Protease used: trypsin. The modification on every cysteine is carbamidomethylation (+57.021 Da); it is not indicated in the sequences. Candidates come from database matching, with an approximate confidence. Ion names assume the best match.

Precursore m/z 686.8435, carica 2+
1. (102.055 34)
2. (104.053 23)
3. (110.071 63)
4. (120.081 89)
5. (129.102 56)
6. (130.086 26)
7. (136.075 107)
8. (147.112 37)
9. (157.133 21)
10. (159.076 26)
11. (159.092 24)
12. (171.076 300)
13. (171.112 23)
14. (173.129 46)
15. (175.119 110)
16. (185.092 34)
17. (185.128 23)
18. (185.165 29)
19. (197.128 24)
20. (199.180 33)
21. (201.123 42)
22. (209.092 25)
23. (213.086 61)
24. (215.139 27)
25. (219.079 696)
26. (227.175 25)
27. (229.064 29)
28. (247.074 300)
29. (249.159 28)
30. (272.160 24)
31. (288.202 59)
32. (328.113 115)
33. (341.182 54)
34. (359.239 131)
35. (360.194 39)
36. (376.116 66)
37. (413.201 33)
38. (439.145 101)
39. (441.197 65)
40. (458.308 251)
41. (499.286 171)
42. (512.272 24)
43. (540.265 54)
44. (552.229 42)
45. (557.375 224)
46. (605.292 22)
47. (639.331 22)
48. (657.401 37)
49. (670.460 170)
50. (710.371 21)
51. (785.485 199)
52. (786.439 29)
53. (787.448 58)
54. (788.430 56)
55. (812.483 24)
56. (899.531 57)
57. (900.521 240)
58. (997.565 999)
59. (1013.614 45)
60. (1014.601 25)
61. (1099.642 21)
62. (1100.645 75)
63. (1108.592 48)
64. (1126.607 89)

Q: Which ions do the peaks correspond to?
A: 175.119 -> y1 | 288.202 -> y2 | 359.239 -> y3 | 458.308 -> y4 | 557.375 -> y5 | 670.460 -> y6 | 785.485 -> y7 | 900.521 -> y8 | 997.565 -> y9 | 499.286 -> y9++ | 1126.607 -> y10 | 247.074 -> b2 | 376.116 -> b3 | 1108.592 -> y10-H2O | 229.064 -> b2-H2O | 219.079 -> a2 | 157.133 -> internal AL-CO | 171.112 -> internal VA | 185.092 -> internal PD-CO | 185.128 -> internal AL | 213.086 -> internal PD | 328.113 -> internal PDD | 441.197 -> internal PDDL | 540.265 -> internal PDDLV | 639.331 -> internal PDDLVV | 102.055 -> immonium E | 104.053 -> immonium M

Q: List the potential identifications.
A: DMEPDDLVVALR, probability 99%

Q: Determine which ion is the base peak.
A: mz=997.565; ion=y9; description=the last 9 residues (PDDLVVALR), charge 1+

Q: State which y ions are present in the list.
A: y1, y2, y3, y4, y5, y6, y7, y8, y9 and y10.

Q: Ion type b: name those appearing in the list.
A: b2 and b3.